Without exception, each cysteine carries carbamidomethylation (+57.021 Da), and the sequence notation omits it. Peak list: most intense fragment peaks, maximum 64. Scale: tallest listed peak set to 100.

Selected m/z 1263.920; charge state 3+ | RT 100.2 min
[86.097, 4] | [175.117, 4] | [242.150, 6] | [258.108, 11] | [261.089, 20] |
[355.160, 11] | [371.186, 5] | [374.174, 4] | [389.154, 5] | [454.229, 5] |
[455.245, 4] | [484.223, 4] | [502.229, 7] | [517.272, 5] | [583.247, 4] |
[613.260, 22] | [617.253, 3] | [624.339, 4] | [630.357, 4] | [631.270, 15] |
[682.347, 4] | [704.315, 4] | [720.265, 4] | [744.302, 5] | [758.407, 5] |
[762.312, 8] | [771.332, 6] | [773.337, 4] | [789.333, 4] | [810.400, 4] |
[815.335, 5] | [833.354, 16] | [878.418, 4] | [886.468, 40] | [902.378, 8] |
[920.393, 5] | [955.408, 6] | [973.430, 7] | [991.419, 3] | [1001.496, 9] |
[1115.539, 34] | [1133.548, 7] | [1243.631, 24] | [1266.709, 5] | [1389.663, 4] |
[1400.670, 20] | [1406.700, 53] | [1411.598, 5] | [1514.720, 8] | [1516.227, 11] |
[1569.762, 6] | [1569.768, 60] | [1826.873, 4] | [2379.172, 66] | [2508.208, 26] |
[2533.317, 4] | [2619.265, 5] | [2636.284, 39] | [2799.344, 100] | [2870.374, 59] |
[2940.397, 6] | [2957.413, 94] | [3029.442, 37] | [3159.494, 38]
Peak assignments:
175.117,y1
517.272,y4
630.357,y5
758.407,y6
886.468,y7
1001.496,y8
1115.539,y9
1243.631,y10
1406.700,y11
1569.768,y12
878.418,y13 2+
1826.873,y14
2379.172,y19
2508.208,y20
2636.284,y21
2799.344,y22
2870.374,y23
2957.413,y24
1514.720,y25 2+
3159.494,y26
261.089,b2
374.174,b3
502.229,b4
631.270,b5
762.312,b6
833.354,b7
920.393,b8
991.419,b9
1411.598,b12
1389.663,y11-NH3
2619.265,y21-NH3
2940.397,y24-NH3
484.223,b4-H2O
613.260,b5-H2O
744.302,b6-H2O
815.335,b7-H2O
902.378,b8-H2O
242.150,int. IQ
258.108,int. QE
355.160,int. QEP
454.229,int. PEQV
86.097,immonium L/I
Proposed sequence: EMIQEMASAYQEPEQVVAWYYKNDQQLNEVR [99%]
Modified residues: none; Theoretical neutral mass: 3788.7451 Da; Cleavages seen: 23 of 30; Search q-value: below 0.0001; Protein match: Trigger factor (tig, C3JYK1); Taxon: Pseudomonas fluorescens; Precursor neutral mass: 3788.738 Da

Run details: organism=Pseudomonas fluorescens. Conditions of this sample: material: cells; medium: BHI broth; time: 24 h growth; extract: whole-cell lysate, tryptic digest. Protease for the digest: trypsin. Recorded on TripleTOF 6600.